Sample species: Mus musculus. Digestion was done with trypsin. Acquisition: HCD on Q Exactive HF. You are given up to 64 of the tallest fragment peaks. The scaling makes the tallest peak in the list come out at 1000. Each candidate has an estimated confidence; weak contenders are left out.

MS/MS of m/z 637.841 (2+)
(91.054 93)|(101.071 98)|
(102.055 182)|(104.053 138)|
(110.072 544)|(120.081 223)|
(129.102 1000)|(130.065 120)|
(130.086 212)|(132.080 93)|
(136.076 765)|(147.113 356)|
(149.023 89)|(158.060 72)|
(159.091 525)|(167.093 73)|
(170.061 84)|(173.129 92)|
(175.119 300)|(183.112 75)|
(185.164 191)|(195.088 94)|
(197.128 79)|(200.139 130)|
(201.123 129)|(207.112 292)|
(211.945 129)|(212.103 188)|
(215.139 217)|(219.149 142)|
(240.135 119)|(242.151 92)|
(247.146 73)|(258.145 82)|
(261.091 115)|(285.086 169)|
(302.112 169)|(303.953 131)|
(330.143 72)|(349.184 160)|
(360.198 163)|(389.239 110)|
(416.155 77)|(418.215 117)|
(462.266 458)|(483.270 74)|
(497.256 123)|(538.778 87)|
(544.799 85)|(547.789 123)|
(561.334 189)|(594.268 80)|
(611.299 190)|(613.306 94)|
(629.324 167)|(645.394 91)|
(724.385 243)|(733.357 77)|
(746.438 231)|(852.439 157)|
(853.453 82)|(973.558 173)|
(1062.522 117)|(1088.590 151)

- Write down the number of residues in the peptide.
  10 residues.

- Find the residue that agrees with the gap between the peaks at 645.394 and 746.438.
  A gap of 101.044 fits threonine (T), residue mass 101.048.

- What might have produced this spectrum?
  WDNLTQKLEK (prob. 99%)

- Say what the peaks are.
  147.11 (y1) | 389.24 (y3) | 645.39 (y5) | 746.44 (y6) | 973.56 (y8) | 1088.59 (y9) | 544.80 (y9^2) | 302.11 (b2) | 416.16 (b3) | 129.10 (y1-H2O) | 130.09 (y1-NH3) | 258.15 (y2-H2O) | 629.32 (parent-NH3^2) | 101.07 (immonium Q) | 102.06 (immonium E) | 159.09 (immonium W)